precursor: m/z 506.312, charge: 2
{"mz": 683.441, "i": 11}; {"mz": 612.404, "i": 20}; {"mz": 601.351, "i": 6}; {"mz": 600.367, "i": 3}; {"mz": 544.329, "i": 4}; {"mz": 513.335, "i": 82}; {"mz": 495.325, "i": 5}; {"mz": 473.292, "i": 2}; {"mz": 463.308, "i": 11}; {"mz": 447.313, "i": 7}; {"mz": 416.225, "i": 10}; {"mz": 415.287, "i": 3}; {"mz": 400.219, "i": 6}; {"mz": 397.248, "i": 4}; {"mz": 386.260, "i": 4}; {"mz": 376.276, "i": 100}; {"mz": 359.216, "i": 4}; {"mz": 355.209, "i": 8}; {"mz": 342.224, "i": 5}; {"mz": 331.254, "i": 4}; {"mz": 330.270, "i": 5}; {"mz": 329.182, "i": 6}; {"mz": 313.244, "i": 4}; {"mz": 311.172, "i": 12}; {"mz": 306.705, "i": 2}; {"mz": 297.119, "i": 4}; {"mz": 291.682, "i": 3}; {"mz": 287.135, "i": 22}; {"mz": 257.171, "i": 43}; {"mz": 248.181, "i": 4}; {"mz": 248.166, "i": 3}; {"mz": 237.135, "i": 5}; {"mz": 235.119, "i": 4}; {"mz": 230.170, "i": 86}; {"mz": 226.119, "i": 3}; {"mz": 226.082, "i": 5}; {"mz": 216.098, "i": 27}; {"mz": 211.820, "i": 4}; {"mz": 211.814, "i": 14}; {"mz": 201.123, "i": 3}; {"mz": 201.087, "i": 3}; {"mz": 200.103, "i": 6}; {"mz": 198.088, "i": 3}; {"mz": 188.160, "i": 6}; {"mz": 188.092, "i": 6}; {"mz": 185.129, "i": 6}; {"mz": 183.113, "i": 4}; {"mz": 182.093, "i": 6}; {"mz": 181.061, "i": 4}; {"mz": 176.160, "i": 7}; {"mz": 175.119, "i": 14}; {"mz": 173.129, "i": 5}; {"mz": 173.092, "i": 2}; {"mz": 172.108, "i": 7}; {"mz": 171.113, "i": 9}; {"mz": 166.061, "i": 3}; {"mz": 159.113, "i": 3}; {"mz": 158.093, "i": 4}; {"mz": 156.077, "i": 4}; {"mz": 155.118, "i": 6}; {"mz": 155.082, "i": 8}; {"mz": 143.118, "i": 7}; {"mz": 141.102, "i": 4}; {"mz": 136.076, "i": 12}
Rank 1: LSQAVHK[TMT6plex] (0.98)
PTMs: a TMT 6/10/11-plex tag on K7 | Bonds covered: 5 of 6 | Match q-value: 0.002 | Order taken from the database: L1-S2
Assignments:
- a(2), 173.129
- b(2)-18, 183.113
- b(2), 201.123
- intact tag, 230.170
- internal SQA, 287.135
- b(3)-18, 311.172
- b(3), 329.182
- y(4)^2+, 342.224
- y(1), 376.276
- b(4), 400.219
- y(2)-18, 495.325
- y(2), 513.335
- y(3), 612.404
- y(4), 683.441

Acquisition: Source organism: Mus musculus. The sample: material: liver. Digestion of the proteins employed trypsin. The experiment used Q Exactive HF as its mass spectrometer.